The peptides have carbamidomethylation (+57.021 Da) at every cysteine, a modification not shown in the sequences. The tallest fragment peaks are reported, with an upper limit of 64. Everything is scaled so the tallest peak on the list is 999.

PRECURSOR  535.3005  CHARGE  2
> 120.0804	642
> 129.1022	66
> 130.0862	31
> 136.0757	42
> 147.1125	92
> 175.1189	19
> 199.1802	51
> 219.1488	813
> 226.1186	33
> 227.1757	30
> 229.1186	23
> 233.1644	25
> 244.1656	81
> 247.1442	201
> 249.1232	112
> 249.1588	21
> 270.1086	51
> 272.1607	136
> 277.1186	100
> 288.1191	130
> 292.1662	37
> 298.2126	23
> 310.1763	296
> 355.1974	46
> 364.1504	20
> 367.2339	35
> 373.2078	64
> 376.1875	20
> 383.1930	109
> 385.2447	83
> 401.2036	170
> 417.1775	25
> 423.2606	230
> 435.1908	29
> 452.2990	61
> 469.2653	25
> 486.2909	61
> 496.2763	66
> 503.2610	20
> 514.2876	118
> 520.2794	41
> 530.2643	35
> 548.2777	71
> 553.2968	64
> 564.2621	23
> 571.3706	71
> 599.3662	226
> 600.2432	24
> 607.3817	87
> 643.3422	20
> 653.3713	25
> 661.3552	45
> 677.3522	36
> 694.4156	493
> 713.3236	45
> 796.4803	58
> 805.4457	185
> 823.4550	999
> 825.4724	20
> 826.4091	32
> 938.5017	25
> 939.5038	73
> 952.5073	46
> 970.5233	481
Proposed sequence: VFESALLYK
Probability: 0.99
Mods: none | Formula: C52H80N10O14 | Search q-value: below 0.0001
Peak assignments: y1 = 147.1125; y2 = 310.1763; y3 = 423.2606; y5 = 607.3817; y6 = 694.4156; y7 = 823.4550; y8 = 970.5233; b2 = 247.1442; b3 = 376.1875; y1-H2O = 129.1022; y1-NH3 = 130.0862; y2-H2O = 292.1662; y7-H2O = 805.4457; y8-H2O = 952.5073; a2 = 219.1488; internal LL-CO = 199.1802; internal LL = 227.1757; internal FE-CO = 249.1232; internal ESA-H2O = 270.1086; internal SAL = 272.1607; internal FE = 277.1186; internal ESA = 288.1191; internal ALL = 298.2126; internal FES = 364.1504; internal SALL = 385.2447; internal ESAL = 401.2036; internal FESA = 435.1908; immonium F = 120.0804; immonium Y = 136.0757

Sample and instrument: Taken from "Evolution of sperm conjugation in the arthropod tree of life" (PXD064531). Conditions of this sample: organism: Cuerna striata; material: spermatostyles (pooled from several males); extract: SDS-PAGE gel slice, in-gel tryptic digest; fraction: gel slice 2. Protease used: trypsin. The instrument used was Orbitrap Fusion Lumos.